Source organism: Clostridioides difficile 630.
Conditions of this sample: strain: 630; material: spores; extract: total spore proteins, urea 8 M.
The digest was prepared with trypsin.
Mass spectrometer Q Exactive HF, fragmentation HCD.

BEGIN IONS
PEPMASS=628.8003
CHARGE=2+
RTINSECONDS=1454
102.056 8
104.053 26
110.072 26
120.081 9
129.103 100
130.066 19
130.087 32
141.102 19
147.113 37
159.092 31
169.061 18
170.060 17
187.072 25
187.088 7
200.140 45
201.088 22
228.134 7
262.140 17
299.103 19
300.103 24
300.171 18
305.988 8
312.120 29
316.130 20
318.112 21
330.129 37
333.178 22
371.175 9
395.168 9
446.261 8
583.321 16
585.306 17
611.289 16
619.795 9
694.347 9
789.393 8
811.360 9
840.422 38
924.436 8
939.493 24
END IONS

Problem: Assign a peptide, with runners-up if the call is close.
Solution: EGMVEQHIADK (0.99)

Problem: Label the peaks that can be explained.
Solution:
- y1+, 147.113
- y2+, 262.140
- y3+, 333.178
- y4+, 446.261
- y5+, 583.321
- y7+, 840.422
- y8+, 939.493
- b2+, 187.072
- b3+, 318.112
- y1-H2O+, 129.103
- y1-NH3+, 130.087
- y6-NH3+, 694.347
- b2-H2O+, 169.061
- b3-H2O+, 300.103
- a1+, 102.056
- precursor-H2O++, 619.795
- EQH internal, 395.168
- Imm-M, 104.053
- Imm-H, 110.072

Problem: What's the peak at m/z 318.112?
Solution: The ion b3+ accounts for m/z 318.112: the first 3 residues (EGM), charge 1+.

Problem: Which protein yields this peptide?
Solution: Selenide, water dikinase (selD, Q182I1), residues 190 to 200.

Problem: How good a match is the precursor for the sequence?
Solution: Error in ppm: -0.5 (calculated m/z 628.8006).